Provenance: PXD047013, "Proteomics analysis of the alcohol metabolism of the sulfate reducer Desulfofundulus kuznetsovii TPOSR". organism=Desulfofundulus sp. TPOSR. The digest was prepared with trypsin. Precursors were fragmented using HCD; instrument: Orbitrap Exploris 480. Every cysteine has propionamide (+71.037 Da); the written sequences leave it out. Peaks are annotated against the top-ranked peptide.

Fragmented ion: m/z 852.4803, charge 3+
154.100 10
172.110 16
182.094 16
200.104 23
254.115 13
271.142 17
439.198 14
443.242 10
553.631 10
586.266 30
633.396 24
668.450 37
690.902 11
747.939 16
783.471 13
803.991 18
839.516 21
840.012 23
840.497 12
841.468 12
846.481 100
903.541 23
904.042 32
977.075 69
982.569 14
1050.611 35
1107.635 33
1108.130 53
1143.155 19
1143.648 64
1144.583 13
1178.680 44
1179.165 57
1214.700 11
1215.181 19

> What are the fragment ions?
668.450 y6 | 783.471 y7 | 633.396 y11²⁺ | 690.902 y12²⁺ | 803.991 y14²⁺ | 839.516 y15²⁺ | 903.541 y16²⁺ | 977.075 y17²⁺ | 1050.611 y18²⁺ | 1107.635 y19²⁺ | 1143.155 y20²⁺ | 1178.680 y21²⁺ | 200.104 b2 | 271.142 b3 | 182.094 b2-H2O | 254.115 b3-NH3 | 439.198 b5-NH3 | 586.266 b6-NH3 | 172.110 a2 | 846.481 prec-H2O³⁺ | 840.012 y15²⁺ 13C | 904.042 y16²⁺ 13C | 1108.130 y19²⁺ 13C

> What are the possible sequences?
QAAANFFQALLDRQVVDALIVPR [confident]

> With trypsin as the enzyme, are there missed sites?
Yes: after R13 (1 in all).

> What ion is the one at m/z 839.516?
For m/z 839.516, the assignment is y15²⁺: the last 15 residues (ALLDRQVVDALIVPR), charge 2+.